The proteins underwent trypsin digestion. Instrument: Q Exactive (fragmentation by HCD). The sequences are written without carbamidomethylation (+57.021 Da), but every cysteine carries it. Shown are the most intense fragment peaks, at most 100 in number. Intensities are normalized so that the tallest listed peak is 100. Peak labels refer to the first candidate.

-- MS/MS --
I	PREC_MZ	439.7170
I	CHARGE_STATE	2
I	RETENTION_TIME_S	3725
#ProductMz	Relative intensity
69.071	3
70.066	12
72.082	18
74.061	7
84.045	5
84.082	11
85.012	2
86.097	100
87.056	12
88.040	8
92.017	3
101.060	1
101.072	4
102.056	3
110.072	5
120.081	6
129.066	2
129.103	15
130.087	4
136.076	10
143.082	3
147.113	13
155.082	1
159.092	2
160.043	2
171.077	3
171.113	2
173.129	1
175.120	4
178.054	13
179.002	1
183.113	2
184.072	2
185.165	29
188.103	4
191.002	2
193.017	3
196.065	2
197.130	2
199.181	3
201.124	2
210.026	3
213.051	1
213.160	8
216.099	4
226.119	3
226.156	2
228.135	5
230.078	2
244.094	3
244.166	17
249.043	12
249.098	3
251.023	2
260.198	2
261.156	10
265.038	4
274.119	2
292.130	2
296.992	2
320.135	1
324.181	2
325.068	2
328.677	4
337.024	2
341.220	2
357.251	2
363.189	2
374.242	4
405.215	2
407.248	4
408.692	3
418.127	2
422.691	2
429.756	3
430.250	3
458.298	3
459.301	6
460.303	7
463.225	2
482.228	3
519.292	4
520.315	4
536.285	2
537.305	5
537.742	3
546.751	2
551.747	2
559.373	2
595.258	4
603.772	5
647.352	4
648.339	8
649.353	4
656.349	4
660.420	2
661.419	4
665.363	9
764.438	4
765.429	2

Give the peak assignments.
147.11 -> y1+ +K, 244.17 -> y2+ +P, 357.25 -> y3+ +L, 520.32 -> y4+ +Y, 649.35 -> y5+ +E, 230.08 -> b2+ +ND, 129.10 -> y1-H2O+, 130.09 -> y1-NH3+, 226.16 -> y2-H2O+, 213.05 -> b2-NH3+, 87.06 -> a1+, 70.07 -> imm P, 84.05 -> imm E-H2O, 84.08 -> imm K-NH3, 86.10 -> imm L/I, 88.04 -> imm D, 102.06 -> imm E, 136.08 -> imm Y

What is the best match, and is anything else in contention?
#1 NDEYLPK - 95%
Further peaks fit a co-eluting peptide: IVQYINK, 2+, precursor 439.26. Ions: 213.16 -> b2+, 261.16 -> y2+, 341.22 -> b3+, 374.24 -> y3+, 537.31 -> y4+, 665.36 -> y5+